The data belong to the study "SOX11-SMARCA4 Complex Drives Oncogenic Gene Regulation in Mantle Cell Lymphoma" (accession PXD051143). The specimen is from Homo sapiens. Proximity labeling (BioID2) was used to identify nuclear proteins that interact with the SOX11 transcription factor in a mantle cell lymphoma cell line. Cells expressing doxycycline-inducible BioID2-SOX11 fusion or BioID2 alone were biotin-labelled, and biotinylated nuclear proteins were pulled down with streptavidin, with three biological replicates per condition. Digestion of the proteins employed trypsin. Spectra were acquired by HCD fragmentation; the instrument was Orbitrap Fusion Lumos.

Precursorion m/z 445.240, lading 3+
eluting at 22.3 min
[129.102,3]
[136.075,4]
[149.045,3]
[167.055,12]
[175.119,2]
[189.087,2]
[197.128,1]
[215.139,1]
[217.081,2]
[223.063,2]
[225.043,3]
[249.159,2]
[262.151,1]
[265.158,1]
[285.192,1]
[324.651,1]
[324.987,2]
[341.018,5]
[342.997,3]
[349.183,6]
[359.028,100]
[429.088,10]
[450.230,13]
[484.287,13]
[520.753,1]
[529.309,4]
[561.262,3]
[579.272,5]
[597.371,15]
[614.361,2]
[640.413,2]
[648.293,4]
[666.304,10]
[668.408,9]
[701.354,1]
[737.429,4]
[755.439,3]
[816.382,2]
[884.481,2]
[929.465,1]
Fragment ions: y1 = 175.119; y2 = 262.151; y6-H2O 2+ = 324.651; y3 = 349.183; y4 = 450.230; b4 = 484.287; y5-H2O = 561.262; y5 = 579.272; b5 = 597.371; a6 = 640.413; y6-H2O = 648.293; y6 = 666.304; b6 = 668.408; b7-H2O = 737.429; b7 = 755.439; b8 = 884.481
Suggested sequence: IRVDLASETSSR (confidence 99%)
PTMs: none
Bond coverage: 8 of 11
Protein: RNA-binding protein 34 (RBM34, P42696)
Location: 273-284
Protein's organism: Homo sapiens
Measured neutral mass: 1332.698 Da
Residues the ladder does not order: I1-D4